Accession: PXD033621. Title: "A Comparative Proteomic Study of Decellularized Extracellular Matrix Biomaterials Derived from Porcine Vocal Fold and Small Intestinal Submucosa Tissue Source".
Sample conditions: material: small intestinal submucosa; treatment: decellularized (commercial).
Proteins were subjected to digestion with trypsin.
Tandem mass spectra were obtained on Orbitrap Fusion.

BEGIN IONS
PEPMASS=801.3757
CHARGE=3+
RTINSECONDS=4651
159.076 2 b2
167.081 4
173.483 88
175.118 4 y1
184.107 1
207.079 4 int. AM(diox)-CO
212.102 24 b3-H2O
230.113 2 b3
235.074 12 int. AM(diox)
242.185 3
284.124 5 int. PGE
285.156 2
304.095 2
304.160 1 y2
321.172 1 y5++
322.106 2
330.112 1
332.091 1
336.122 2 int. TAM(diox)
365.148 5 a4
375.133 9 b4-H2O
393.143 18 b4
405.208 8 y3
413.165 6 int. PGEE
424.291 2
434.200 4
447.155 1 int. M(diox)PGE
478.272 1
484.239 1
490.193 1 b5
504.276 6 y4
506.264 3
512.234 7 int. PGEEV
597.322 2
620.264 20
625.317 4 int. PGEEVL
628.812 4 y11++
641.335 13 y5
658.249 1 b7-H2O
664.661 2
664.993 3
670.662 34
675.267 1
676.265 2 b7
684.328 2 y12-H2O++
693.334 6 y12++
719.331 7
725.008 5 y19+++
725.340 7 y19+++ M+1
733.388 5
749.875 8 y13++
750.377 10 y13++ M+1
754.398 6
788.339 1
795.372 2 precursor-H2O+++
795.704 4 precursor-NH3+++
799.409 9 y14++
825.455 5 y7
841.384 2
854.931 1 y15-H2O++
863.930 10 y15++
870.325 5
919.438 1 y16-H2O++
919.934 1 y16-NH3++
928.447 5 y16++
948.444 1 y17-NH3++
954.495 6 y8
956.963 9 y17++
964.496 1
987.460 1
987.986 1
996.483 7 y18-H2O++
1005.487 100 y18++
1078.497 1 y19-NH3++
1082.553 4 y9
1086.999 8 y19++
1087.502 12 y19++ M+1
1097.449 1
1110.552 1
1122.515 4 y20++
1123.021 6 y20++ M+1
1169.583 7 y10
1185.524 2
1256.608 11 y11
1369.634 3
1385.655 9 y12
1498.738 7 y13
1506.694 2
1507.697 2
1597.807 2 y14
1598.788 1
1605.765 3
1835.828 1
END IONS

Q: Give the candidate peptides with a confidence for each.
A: {"GTAM(diox)PGEEVLESSQEALHVTER": "90%"}